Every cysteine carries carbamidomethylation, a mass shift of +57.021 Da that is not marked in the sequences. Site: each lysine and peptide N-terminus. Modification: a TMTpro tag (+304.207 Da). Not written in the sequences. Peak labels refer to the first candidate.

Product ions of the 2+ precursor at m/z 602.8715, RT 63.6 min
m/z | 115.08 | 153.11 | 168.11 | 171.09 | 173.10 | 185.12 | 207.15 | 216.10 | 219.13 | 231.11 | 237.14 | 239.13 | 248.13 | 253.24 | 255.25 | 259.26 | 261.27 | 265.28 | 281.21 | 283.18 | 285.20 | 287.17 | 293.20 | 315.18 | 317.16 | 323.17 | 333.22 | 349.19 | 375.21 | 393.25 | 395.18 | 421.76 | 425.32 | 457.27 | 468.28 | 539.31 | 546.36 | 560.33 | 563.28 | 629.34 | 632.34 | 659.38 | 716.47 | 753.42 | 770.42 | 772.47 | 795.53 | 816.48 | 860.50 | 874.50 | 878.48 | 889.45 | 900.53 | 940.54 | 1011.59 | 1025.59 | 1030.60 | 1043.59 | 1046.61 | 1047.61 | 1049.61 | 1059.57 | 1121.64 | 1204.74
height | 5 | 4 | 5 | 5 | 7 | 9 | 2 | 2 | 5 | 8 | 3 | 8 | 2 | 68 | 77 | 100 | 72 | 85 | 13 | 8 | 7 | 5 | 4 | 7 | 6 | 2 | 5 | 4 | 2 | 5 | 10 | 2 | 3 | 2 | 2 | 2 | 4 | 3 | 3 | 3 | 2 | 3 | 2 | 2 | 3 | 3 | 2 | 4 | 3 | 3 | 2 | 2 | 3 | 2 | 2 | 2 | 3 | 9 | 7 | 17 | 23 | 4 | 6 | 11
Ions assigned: 546.36: b2+, 560.33: y6+, 659.38: y7+, 716.47: b4+, 772.47: y8+, 860.50: b6+, 1030.60: b8+, 1204.74: precursor+
Putative peptide: QLVASGAVR
Estimated probability: 60%
Observed mass: 1203.728 Da

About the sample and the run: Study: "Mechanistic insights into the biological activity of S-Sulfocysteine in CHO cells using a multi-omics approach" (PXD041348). The biological material was derived from Cricetulus griseus. Sample details: run type: fraction series; strain: CHO-K1 GS; material: cells; extract: tryptic peptides, high pH reversed-phase fraction; fraction: fraction 3. The proteins were cleaved with trypsin. The mass spectrometer was timsTOF Pro.